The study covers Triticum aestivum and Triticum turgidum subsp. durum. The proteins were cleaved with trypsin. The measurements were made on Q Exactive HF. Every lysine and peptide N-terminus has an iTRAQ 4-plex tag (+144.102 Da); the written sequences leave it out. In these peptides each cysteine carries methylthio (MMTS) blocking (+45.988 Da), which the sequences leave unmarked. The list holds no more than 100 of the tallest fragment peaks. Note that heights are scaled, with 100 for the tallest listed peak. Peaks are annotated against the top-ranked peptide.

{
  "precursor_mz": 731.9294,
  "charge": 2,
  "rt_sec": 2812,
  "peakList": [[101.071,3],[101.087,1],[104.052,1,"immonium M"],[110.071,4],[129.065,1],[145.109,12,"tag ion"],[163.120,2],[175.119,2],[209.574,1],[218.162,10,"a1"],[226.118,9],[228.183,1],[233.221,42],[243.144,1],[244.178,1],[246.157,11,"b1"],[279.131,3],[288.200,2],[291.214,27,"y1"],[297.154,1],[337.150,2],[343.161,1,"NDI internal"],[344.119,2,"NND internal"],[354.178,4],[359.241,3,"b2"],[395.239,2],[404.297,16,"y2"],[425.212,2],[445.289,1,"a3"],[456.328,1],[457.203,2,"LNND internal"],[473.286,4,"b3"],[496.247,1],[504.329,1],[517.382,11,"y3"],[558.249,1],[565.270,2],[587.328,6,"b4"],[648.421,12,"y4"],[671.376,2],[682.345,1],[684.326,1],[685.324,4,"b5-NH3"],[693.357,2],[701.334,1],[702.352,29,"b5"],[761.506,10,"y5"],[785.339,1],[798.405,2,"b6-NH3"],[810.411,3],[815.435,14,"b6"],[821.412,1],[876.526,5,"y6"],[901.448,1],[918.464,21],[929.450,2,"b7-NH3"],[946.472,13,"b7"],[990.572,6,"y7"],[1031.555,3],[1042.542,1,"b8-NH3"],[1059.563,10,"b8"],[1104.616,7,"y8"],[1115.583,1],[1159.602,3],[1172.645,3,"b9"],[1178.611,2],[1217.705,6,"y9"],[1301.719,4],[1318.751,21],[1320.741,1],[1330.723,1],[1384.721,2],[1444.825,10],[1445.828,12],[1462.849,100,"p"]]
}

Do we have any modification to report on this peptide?
Modifications to report: none.

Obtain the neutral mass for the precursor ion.
1461.844 Da, where the mass equals 2 times (m/z − 1.00728).

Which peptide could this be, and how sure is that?
TLNNDIMLIK (prob. 99%)

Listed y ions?
y1, y2, y3, y4, y5, y6, y7, y8 and y9.

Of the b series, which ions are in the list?
b1, b2, b3, b4, b5, b6, b7, b8 and b9.

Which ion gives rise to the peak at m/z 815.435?
The ion b6 accounts for m/z 815.435: the first 6 residues (TLNNDI), charge 1+.